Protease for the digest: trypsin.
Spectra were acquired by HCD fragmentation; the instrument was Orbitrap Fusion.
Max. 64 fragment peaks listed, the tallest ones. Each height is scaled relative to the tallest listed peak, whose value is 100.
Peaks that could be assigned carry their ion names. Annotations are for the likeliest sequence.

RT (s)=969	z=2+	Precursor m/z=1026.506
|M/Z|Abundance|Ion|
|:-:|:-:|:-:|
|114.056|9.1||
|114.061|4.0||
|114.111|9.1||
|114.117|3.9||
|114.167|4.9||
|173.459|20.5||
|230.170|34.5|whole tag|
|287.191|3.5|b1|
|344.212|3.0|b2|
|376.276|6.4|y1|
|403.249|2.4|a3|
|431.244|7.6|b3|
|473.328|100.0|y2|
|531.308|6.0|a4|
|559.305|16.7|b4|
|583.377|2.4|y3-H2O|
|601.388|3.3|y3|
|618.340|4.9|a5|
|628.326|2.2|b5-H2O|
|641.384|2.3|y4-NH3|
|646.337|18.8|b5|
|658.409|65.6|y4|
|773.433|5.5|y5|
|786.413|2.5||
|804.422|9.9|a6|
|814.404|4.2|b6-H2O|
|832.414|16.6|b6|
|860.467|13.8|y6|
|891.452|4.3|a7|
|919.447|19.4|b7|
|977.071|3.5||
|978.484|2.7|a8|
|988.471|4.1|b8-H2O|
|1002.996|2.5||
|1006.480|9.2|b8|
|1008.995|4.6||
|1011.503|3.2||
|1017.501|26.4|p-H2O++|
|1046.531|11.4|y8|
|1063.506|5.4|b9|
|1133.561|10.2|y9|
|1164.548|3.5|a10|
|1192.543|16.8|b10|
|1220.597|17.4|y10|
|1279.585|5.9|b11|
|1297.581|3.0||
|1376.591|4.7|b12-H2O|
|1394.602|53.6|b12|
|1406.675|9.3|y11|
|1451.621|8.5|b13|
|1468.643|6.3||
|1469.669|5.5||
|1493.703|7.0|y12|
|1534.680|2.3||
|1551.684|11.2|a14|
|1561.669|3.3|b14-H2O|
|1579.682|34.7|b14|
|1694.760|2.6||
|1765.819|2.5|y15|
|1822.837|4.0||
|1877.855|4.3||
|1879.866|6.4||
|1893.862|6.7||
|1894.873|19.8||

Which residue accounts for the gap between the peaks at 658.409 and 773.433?
The spacing of 115.024 matches aspartate (D), whose residue mass is 115.027.

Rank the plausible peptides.
[TMT6plex]-GGSQSWSSGESDGQPK[TMT6plex]
Conf.: very strong, 99%

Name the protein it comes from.
Isoform 2 of DnaJ homolog subfamily A member 4 (DNAJA4, Q8WW22-2), residues 4 to 19.